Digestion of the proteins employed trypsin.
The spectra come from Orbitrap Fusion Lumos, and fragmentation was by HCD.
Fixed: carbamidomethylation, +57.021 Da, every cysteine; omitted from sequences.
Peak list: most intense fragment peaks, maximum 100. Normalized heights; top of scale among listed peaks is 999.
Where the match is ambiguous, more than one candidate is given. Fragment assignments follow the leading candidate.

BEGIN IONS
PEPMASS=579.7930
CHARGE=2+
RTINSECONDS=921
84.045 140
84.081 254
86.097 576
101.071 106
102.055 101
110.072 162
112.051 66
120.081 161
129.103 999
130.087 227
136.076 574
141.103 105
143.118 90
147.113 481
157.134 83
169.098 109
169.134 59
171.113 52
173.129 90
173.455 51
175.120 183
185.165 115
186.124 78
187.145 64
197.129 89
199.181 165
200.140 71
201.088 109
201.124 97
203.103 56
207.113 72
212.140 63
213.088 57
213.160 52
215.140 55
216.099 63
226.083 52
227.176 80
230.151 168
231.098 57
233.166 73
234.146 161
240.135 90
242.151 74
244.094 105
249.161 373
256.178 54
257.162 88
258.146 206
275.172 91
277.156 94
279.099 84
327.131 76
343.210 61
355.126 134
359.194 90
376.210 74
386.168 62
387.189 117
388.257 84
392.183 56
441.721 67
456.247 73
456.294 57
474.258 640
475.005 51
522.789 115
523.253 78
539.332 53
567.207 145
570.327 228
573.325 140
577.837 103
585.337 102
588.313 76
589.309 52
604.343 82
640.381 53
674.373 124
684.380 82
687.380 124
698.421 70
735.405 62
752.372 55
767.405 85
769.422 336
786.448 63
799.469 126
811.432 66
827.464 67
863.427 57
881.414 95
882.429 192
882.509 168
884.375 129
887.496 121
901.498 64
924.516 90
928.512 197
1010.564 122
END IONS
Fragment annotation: y1 at 175.120 | y5 at 604.343 | y6 at 767.405 | y7 at 882.429 | y7²⁺ at 441.721 | y8²⁺ at 523.253 | b2 at 277.156 | b3 at 392.183 | y2-H2O at 256.178 | y2-NH3 at 257.162 | a2 at 249.161 | K-NH3 immonium at 84.081 | L/I immonium at 86.097 | Y immonium at 136.076
Candidate sequences:
1. LYDYSDKVR | 98%
Share of listed intensity explained: 21%
Cleavages seen: 5 of 8
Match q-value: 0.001
Precursor neutral mass: 1157.571 Da